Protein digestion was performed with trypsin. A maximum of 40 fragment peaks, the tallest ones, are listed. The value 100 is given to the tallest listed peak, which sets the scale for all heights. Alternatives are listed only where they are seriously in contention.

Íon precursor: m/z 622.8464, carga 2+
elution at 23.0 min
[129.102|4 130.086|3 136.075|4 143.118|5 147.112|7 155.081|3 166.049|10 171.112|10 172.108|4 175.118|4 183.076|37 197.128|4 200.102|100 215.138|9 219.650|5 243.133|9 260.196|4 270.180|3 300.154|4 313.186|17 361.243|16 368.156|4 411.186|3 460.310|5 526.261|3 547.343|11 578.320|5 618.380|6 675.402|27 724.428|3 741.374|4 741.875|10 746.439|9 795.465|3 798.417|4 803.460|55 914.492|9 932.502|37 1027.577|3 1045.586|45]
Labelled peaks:
129.102	y1-H2O
130.086	y1-NH3
147.112	y1
172.108	a2
183.076	b2-NH3
200.102	b2
215.138	int. LE-CO
243.133	int. LE
260.196	y2
300.154	int. LEG
313.186	b3
547.343	y5
578.320	y12-H2O 2+
618.380	y6
675.402	y7
746.439	y8
803.460	y9
914.492	y10-H2O
932.502	y10
1027.577	y11-H2O
1045.586	y11
Shortlist: {"AQLEGAGATVSLK": 0.99}
PTMs: none; Monoisotopic mass: 1243.6772 Da; Mass error: +0.8 ppm; Bonds covered: 9 of 12; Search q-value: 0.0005; Measured neutral mass: 1243.678 Da